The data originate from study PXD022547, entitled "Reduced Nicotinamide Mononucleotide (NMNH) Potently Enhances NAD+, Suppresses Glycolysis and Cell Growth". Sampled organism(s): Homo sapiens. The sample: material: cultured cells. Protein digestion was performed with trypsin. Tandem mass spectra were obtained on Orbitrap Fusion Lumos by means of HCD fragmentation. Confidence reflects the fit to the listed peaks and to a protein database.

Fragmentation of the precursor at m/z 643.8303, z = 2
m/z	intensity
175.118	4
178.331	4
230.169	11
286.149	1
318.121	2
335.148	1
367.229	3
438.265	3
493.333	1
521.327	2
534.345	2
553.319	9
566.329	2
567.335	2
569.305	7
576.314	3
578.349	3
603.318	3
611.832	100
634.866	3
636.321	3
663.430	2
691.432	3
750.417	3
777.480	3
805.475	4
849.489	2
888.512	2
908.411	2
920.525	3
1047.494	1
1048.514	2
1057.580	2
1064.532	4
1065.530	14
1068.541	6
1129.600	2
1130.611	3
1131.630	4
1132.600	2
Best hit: K(+229.16)YGLNM(+15.99)C(+57.02)R (leaning); (+229.16)-KYGLNM(+15.99)C(+57.02)R (doubtful)
Protein match: Small ribosomal subunit protein uS14 (RPS29, P62273) | Observed mass: 1285.646 Da
Peak labels, taking the likeliest candidate: 611.83 precursor-CH4SO++, 230.17 tag ion, 805.48 b5, 175.12 y1, 578.35 b3, 691.43 b4, 777.48 a5, 888.51 b6-CH4SO, 318.12 y2-NH3, 521.33 b2, 493.33 a2, 335.15 y2